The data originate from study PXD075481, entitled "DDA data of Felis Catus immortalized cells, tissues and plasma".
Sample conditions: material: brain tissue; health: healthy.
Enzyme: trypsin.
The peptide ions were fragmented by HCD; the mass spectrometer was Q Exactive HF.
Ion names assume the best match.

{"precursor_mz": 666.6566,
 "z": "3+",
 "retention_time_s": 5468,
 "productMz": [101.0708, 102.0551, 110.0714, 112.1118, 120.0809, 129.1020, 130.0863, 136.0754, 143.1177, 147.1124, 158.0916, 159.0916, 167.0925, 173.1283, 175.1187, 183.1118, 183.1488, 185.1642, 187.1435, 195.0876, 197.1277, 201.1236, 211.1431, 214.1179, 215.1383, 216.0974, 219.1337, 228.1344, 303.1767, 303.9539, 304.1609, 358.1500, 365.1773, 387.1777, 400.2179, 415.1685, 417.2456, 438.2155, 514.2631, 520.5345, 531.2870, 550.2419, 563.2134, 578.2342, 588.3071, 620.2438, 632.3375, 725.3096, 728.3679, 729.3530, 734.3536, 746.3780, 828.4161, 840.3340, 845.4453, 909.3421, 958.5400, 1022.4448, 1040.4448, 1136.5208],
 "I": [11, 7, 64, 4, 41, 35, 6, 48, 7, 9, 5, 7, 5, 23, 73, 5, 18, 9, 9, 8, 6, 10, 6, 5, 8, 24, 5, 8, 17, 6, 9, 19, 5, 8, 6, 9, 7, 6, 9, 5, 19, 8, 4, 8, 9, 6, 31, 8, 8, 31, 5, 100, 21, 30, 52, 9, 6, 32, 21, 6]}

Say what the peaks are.
175.1187 is y1 +R, 304.1609 is y2 +E, 417.2456 is y3 +L, 531.2870 is y4 +N, 632.3375 is y5 +T, 746.3780 is y6 +N, 845.4453 is y7 +V, 415.1685 is b4, 578.2342 is b5 +Y, 725.3096 is b6 +F, 840.3340 is b7 +D, 1040.4448 is b9 +LS, 734.3536 is b13++, 158.0916 is y1-NH3, 400.2179 is y3-NH3, 514.2631 is y4-NH3, 728.3679 is y6-H2O, 729.3530 is y6-NH3, 365.1773 is y6-NH3++, 828.4161 is y7-NH3, 1022.4448 is b9-H2O, 387.1777 is a4, 550.2419 is a5, 167.0925 is int(GH-CO), 173.1283 is int(LS-CO), 183.1118 is int(LS-H2O), 195.0876 is int(GH), 201.1236 is int(LS), 214.1179 is int(VN), 216.0974 is int(NT), 228.1344 is int(NL), 358.1500 is int(YGH), 102.0551 is imm E, 110.0714 is imm H, 120.0809 is imm F, 136.0754 is imm Y

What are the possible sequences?
GYGHYFDLSLVNTNLER, secure, 99%